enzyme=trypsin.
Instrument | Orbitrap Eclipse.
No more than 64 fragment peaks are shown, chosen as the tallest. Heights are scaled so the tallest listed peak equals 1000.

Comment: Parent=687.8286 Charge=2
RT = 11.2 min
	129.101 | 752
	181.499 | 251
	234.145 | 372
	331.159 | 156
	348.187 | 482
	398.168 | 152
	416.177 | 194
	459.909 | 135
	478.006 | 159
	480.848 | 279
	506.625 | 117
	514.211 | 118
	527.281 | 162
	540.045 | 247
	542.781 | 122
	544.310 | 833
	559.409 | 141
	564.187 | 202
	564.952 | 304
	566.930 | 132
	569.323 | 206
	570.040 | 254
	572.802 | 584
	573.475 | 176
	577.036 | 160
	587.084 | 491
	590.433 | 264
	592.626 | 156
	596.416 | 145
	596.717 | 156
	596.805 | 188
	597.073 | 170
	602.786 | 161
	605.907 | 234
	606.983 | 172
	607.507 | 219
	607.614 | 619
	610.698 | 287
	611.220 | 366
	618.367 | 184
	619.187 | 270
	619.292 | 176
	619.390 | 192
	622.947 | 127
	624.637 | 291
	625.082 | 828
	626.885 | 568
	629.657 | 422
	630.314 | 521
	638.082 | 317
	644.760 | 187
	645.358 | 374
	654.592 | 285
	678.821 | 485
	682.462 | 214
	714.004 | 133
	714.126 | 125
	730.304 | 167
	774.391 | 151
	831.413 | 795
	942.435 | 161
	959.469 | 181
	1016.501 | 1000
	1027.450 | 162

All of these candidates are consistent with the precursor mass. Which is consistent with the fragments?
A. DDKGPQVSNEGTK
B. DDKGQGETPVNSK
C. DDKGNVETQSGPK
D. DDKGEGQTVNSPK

B, that is, DDKGQGETPVNSK. A count of matched b and y ions gives 5 for A, 12 for B, 5 for C and 8 for D.

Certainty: very strong
Identified fragments:
- y2, 234.145
- y3, 348.187
- y5, 544.310
- y6, 645.358
- y7, 774.391
- y8, 831.413
- y9, 959.469
- y10, 1016.501
- y11++, 572.802
- y12++, 630.314
- b4, 416.177
- b7, 730.304
- y1-H2O, 129.101
- y5-NH3, 527.281
- b4-H2O, 398.168
- a3, 331.159
- p-H2O++, 678.821